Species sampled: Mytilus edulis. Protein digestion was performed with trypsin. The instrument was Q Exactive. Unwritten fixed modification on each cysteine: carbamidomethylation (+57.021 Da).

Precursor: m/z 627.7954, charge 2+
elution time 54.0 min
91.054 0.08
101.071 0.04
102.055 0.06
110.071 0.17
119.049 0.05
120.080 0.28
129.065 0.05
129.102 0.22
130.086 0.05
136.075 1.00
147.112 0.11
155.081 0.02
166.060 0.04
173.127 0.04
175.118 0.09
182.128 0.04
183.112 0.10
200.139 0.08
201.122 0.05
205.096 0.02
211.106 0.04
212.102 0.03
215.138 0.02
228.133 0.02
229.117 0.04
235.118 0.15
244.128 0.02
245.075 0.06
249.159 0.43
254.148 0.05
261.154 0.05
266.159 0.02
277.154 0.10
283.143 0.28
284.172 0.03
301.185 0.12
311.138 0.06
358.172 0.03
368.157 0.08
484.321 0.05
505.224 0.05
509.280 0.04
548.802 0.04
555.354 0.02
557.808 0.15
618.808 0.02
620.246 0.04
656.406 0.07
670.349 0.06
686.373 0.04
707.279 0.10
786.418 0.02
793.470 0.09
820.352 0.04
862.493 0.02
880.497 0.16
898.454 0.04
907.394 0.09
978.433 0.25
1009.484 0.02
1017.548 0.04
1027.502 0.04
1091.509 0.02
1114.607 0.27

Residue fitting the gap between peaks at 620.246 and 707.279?
Gap of 87.033 observed, consistent with residue mass 87.032 for serine (S).

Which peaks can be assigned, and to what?
102.06 = imm(E) | 129.10 = y1-H2O | 130.09 = y1-NH3 | 136.08 = imm(Y) | 147.11 = y1 | 244.13 = y2-NH3 | 249.16 = a2 | 261.15 = y2 | 277.15 = b2 | 505.22 = y4 | 620.25 = y5 | 707.28 = y6 | 820.35 = y7 | 907.39 = y8 | 978.43 = y9 | 1091.51 = y10

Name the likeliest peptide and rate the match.
YIASLSDDENK - 99%

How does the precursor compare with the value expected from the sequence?
We calculate m/z 627.7961, so the error is -1.0 ppm.

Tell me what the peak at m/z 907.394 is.
The signal at m/z 907.394 is annotated y8: the last 8 residues (SLSDDENK), charge 1+.

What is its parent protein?
GNPAT (MEDL_4526, A0A8S3Q2U0), residues 344 to 354 (other genes whose proteins hold it: 1).

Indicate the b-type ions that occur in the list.
b2.